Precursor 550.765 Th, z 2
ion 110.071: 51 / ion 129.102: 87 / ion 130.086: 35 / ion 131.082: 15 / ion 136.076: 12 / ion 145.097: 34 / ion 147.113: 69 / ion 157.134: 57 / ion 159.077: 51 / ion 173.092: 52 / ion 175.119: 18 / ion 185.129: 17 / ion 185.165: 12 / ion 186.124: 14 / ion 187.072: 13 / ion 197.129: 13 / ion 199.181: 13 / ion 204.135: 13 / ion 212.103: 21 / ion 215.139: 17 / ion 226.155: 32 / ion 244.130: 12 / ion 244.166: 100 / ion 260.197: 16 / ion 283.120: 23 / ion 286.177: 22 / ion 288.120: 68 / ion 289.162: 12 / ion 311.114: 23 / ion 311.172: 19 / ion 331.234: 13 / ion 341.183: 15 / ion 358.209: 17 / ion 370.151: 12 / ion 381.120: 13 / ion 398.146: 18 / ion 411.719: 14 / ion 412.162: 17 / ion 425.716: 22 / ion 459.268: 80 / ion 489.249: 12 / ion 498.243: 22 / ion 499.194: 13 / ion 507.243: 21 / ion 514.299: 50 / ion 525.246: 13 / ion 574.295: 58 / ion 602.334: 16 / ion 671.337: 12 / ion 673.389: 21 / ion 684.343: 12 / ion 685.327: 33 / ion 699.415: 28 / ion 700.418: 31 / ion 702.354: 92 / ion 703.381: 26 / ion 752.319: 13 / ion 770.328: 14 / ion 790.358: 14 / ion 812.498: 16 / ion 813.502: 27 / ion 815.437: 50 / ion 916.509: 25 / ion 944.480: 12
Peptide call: N[Ammonia-loss]YHTLMNPK, probability 70%
Fragment matches:
ion 110.071: 51 "immonium H" / ion 129.102: 87 "y1-H2O+" / ion 130.086: 35 "y1-NH3+" / ion 131.082: 15 "unassigned" / ion 136.076: 12 "immonium Y" / ion 145.097: 34 "unassigned" / ion 147.113: 69 "y1+" / ion 157.134: 57 "unassigned" / ion 159.077: 51 "unassigned" / ion 173.092: 52 "unassigned" / ion 175.119: 18 "unassigned" / ion 185.129: 17 "unassigned" / ion 185.165: 12 "unassigned" / ion 186.124: 14 "unassigned" / ion 187.072: 13 "unassigned" / ion 197.129: 13 "unassigned" / ion 199.181: 13 "unassigned" / ion 204.135: 13 "unassigned" / ion 212.103: 21 "unassigned" / ion 215.139: 17 "unassigned" / ion 226.155: 32 "y2-H2O+" / ion 244.130: 12 "unassigned" / ion 244.166: 100 "y2+" / ion 260.197: 16 "unassigned" / ion 283.120: 23 "unassigned" / ion 286.177: 22 "unassigned" / ion 288.120: 68 "unassigned" / ion 289.162: 12 "unassigned" / ion 311.114: 23 "unassigned" / ion 311.172: 19 "unassigned" / ion 331.234: 13 "unassigned" / ion 341.183: 15 "y3-NH3+" / ion 358.209: 17 "y3+" / ion 370.151: 12 "a3+" / ion 381.120: 13 "b3-NH3+" / ion 398.146: 18 "b3+" / ion 411.719: 14 "y7-H2O++" / ion 412.162: 17 "unassigned" / ion 425.716: 22 "unassigned" / ion 459.268: 80 "unassigned" / ion 489.249: 12 "y4+" / ion 498.243: 22 "unassigned" / ion 499.194: 13 "b4+" / ion 507.243: 21 "unassigned" / ion 514.299: 50 "unassigned" / ion 525.246: 13 "unassigned" / ion 574.295: 58 "unassigned" / ion 602.334: 16 "y5+" / ion 671.337: 12 "unassigned" / ion 673.389: 21 "unassigned" / ion 684.343: 12 "unassigned" / ion 685.327: 33 "unassigned" / ion 699.415: 28 "unassigned" / ion 700.418: 31 "unassigned" / ion 702.354: 92 "unassigned" / ion 703.381: 26 "y6+" / ion 752.319: 13 "unassigned" / ion 770.328: 14 "unassigned" / ion 790.358: 14 "unassigned" / ion 812.498: 16 "unassigned" / ion 813.502: 27 "unassigned" / ion 815.437: 50 "unassigned" / ion 916.509: 25 "unassigned" / ion 944.480: 12 "unassigned"

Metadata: Sampled organism(s): Fusobacterium nucleatum subsp. nucleatum ATCC 23726. Sample conditions: strain: ATCC 23726; material: cells; genome: NZ_CP028109.1. Enzyme used for proteolysis: trypsin. The fragmentation method was HCD, and the measurements were made on Orbitrap Fusion.